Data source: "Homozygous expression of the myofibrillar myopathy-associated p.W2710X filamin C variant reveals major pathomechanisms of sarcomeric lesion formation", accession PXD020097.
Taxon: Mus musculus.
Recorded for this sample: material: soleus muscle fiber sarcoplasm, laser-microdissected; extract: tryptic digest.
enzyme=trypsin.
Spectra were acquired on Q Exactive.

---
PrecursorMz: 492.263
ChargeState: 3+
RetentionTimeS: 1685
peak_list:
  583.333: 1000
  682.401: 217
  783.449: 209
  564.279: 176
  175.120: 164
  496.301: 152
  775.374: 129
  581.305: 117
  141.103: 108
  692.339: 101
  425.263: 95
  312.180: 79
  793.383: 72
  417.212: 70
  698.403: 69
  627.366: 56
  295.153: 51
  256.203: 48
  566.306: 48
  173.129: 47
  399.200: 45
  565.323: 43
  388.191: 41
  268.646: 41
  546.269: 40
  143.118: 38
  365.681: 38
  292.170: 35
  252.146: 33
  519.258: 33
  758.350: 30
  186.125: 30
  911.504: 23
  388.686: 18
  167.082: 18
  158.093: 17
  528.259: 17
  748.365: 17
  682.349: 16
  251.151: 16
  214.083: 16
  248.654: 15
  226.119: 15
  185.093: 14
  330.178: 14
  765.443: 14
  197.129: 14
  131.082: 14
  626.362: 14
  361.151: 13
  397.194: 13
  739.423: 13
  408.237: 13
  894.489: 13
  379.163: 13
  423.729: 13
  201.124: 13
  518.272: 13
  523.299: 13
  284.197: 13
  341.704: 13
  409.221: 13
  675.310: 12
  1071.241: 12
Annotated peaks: y1 (175.120), y2 (312.180), y3 (425.263), y4 (496.301), y4^2+ (248.654), y5 (583.333), y5^2+ (292.170), y6 (682.401), y6^2+ (341.704), y7 (783.449), y8 (911.504), b1 (186.125), b3 (330.178), b4 (417.212), b5 (564.279), b6 (692.339), b7 (793.383), b7^2+ (397.194), y1-NH3 (158.093), y2-NH3 (295.153), y3-NH3 (408.237), y5-H2O (565.323), y5-NH3 (566.306), y7-H2O (765.443), y8-NH3 (894.489), b2-NH3 (226.119), b4-H2O (399.200), b5-H2O (546.269), b6-NH3 (675.310), b7-H2O (775.374), b7-H2O^2+ (388.191), b7-NH3^2+ (388.686), internal TV-CO (173.129), internal TV (201.124), internal LH (251.151), internal GSSF (379.163), internal SALH (409.221)
Interpretation: [+57.0215]-KGSSFQTVSALHR - 75%
Precursor neutral mass: 1473.767 Da